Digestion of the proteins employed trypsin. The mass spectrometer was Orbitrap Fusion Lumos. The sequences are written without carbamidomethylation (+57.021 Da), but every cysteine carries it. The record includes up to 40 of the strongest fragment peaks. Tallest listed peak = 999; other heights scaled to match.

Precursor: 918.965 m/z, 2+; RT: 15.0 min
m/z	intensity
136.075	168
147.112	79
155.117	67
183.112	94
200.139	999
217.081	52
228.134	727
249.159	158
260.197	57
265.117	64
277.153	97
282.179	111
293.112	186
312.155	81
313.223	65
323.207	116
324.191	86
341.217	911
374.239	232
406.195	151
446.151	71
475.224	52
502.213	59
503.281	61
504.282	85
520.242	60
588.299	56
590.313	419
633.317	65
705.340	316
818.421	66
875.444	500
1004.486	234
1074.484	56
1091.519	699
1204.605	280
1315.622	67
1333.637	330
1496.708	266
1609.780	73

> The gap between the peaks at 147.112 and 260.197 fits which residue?
A residue mass of 113.084, that of leucine or isoleucine (L/I), matches the observed gap of 113.085.

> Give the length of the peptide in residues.
Length: 16 residues.

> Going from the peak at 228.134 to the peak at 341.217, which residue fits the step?
Observed difference: 113.083. Matching residue: leucine or isoleucine (L/I). Residue mass: 113.084.

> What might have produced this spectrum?
NLLYELSEGIDSENLK, probability 99%

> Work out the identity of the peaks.
136.075 imm. Y; 147.112 y1; 200.139 a2; 217.081 SE internal; 228.134 b2; 249.159 LY-CO internal; 260.197 y2; 265.117 YE-CO internal; 277.153 LY internal; 293.112 YE internal; 313.223 a3; 323.207 b3-H2O; 324.191 b3-NH3; 341.217 b3; 374.239 y3; 406.195 LYE internal; 446.151 DSEN internal; 503.281 y4; 504.282 b4; 590.313 y5; 633.317 b5; 705.340 y6; 818.421 y7; 875.444 y8; 1004.486 y9; 1074.484 y10-NH3; 1091.519 y10; 1204.605 y11; 1315.622 y12-H2O; 1333.637 y12; 1496.708 y13; 1609.780 y14

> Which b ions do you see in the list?
b2, b3, b4 and b5.

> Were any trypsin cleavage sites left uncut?
None were missed.

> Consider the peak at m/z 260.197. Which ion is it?
What appears at m/z 260.197 is y2, namely the last 2 residues (LK), charge 1+.